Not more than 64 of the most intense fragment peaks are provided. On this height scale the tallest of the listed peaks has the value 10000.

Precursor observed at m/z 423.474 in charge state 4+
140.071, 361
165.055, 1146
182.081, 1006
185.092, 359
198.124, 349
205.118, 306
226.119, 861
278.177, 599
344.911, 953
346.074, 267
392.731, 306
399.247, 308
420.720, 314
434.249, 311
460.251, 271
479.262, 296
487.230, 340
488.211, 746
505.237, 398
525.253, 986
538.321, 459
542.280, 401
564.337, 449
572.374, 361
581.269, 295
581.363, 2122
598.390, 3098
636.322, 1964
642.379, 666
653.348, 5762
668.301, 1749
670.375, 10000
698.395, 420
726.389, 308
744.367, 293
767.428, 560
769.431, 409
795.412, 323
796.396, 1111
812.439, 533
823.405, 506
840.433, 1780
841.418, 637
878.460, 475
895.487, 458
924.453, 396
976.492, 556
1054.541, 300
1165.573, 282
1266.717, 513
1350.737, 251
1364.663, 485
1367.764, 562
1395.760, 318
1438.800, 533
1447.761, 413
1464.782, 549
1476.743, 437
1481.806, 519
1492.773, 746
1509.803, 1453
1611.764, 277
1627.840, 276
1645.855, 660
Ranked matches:
#1 KNRRDPQKSRENY - 0.99
Chemical formula: C69H115N27O23 | Monoisotopic mass: 1689.8659 Da | Neutral mass: 1689.867 Da | Residues the ladder does not order: K1-R3
Labelled peaks:
| m/z | ion |
|---|---|
| 182.081 | y1 |
| 226.119 | b2-NH3 |
| 278.177 | b4²⁺ |
| 399.247 | b3 |
| 487.230 | internal SREN |
| 538.321 | b4-NH3 |
| 542.280 | internal NRRD |
| 581.269 | y4 |
| 642.379 | a5 |
| 653.348 | b5-NH3 |
| 668.301 | y5 |
| 670.375 | b5 |
| 726.389 | internal PQKSRE |
| 767.428 | b6 |
| 796.396 | y6 |
| 878.460 | b7-NH3 |
| 895.487 | b7 |
| 924.453 | y7 |
| 1266.717 | b10 |
| 1367.764 | a11 |
| 1395.760 | b11 |
| 1481.806 | a12 |
| 1492.773 | b12-NH3 |
| 1509.803 | b12 |

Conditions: Species of origin: Caenorhabditis elegans. Digestion of the proteins employed chymotrypsin.